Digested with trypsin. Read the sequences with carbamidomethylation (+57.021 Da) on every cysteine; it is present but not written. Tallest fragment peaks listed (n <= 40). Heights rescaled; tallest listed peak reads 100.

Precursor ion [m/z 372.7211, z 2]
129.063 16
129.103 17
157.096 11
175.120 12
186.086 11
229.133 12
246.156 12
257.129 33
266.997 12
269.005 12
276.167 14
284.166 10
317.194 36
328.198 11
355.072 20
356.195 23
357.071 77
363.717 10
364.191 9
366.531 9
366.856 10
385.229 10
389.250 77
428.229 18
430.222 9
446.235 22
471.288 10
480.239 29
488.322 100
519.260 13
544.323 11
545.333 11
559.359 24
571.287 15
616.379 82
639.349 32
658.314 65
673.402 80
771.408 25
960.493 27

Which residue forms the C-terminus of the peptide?
Arginine (R)

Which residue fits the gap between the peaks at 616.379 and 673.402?
Here the gap is 57.023, a match for glycine (G) with its residue mass of 57.021.

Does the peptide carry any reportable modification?
No reportable modification.

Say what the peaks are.
* 175.120 = y1
* 276.167 = y2
* 389.250 = y3
* 488.322 = y4
* 559.359 = y5
* 616.379 = y6
* 673.402 = y7
* 129.063 = b2
* 186.086 = b3
* 257.129 = b4
* 356.195 = b5
* 471.288 = y4-NH3
* 328.198 = y7-H2O++
* 363.717 = prec-H2O++

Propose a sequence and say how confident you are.
AGGAVLTR
Match confidence: 99%

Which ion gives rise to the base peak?
What appears at m/z 488.322 is y4, namely the last 4 residues (VLTR), charge 1+.

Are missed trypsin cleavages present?
None were missed.

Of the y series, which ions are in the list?
y1, y2, y3, y4, y5, y6 and y7.